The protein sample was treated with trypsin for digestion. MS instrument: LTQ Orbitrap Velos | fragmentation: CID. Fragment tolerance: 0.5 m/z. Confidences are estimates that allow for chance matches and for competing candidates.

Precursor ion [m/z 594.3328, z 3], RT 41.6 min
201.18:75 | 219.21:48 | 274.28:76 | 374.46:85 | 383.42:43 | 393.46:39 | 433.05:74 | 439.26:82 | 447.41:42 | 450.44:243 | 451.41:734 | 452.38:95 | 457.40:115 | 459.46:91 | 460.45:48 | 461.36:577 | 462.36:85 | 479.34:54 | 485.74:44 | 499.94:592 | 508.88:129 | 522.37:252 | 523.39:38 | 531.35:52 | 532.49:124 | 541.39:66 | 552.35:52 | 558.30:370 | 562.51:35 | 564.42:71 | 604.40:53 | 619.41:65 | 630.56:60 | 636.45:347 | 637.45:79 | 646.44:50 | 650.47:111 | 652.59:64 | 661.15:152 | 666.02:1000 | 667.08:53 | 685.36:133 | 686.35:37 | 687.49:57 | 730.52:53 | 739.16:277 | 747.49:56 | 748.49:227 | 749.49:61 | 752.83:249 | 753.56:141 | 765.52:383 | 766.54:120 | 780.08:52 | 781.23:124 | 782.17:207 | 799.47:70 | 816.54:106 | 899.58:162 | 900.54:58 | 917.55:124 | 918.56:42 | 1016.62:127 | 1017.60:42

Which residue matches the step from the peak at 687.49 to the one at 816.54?
A residue mass of 129.04, that of glutamate (E), matches the observed gap of 129.05.

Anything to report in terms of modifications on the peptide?
Yes. Modification entry: an iTRAQ 8-plex tag on the N-terminus and an iTRAQ 8-plex tag on K11.

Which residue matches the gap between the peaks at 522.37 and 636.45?
They sit 114.08 apart, and that matches asparagine (N) (residue mass 114.04).

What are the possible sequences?
- [iTRAQ8plex]-GVPEETVENAK[iTRAQ8plex] (prob. 99%)

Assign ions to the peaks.
ion	m/z
y4++	383.42
y5++	433.05
b6-H2O++	450.44
y1+	451.41
y1+ iso1	452.38
b6++	459.46
b2+	461.36
b2+ iso1	462.36
b7-H2O++	499.94
b7++	508.88
y2+	522.37
y2+ iso1	523.39
b3+	558.30
b8-H2O++	564.42
y3-NH3+	619.41
b9++	630.56
y3+	636.45
y3+ iso1	637.45
y9++	661.15
b10++	666.02
b4+	687.49
y4-H2O+	747.49
y4-NH3+	748.49
y4-NH3+ iso1	749.49
y4+	765.52
y4+ iso1	766.54
b5+	816.54
b6-H2O+	899.58
b6-H2O+ iso1	900.54
b6+	917.55
b6+ iso1	918.56
b7+	1016.62
b7+ iso1	1017.60